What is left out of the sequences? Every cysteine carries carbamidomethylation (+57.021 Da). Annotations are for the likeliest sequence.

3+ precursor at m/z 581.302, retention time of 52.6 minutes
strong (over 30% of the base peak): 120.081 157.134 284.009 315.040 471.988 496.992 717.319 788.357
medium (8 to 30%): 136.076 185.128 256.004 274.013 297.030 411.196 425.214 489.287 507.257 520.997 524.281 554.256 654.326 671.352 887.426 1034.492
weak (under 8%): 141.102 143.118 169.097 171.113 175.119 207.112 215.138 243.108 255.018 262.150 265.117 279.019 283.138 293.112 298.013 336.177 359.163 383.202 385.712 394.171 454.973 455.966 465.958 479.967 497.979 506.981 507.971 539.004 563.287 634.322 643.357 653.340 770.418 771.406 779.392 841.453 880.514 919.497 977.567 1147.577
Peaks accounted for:
y1+: 175.12
y2+: 262.15
y3+: 425.21
y4+: 554.26
y5+: 717.32
y5++: 359.16
y6+: 788.36
y7+: 887.43
y8+: 1034.49
y9+: 1147.58
y14++: 779.39
b2+: 185.13
b6+: 524.28
b6-NH3+: 507.26
a2+: 157.13
int. PA-CO: 141.10
int. VA-CO: 143.12
int. PA: 169.10
int. VA: 171.11
int. ANG: 243.11
int. YE-CO: 265.12
int. PAN: 283.14
int. YE: 293.11
int. PANGA: 411.20
immonium F: 120.08
immonium Y: 136.08
Top candidate: AIPANGALFVAYEYSR
Confidence in the match: 0.99
Mods: none | Molecular formula: C81H120N20O23 | Matched intensity: 48% | Cleavages seen: 11 of 15 | Protein's organism: Homo sapiens | Neutral mass: 1740.884 Da | Order taken from the database: A1-I2, P3-G6

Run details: Sample source (organism): Homo sapiens. Peptides were generated by digestion with trypsin. Fragmented using HCD.